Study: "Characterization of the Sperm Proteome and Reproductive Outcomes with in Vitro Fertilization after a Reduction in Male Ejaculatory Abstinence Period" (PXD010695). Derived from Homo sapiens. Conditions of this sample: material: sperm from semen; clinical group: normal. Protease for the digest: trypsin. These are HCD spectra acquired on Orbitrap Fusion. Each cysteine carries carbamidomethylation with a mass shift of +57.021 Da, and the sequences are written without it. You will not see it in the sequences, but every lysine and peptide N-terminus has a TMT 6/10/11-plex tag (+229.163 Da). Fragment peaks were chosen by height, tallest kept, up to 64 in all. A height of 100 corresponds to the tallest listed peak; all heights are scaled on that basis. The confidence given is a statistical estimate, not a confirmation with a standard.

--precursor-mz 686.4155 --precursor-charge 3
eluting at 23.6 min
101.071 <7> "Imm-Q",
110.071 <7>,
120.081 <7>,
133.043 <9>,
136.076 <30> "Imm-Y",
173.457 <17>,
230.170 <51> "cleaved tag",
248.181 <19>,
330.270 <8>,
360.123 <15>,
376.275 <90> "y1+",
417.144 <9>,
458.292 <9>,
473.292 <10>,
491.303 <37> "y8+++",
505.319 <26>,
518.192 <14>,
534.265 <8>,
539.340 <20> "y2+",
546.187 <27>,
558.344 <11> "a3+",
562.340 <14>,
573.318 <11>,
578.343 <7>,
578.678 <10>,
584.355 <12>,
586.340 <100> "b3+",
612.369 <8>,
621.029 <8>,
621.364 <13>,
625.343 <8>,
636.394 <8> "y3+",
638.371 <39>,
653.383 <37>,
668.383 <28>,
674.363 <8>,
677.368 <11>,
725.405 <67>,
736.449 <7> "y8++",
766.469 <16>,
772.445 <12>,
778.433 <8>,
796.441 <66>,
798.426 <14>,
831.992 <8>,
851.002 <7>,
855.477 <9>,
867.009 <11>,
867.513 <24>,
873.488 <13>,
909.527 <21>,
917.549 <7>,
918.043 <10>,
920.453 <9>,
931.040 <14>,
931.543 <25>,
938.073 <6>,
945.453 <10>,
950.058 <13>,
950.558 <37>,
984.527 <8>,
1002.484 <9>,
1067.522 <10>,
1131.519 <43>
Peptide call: QLDTTLKYPYK
How sure: very likely
Elemental formula: C88[13C]12H160N17[15N]3O25
Calculated monoisotopic mass: 2056.2177 Da
Error: +3.4 ppm
Share of listed intensity explained: 29%
Bond coverage: 4 of 10
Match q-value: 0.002
Precursor neutral mass: 2056.225 Da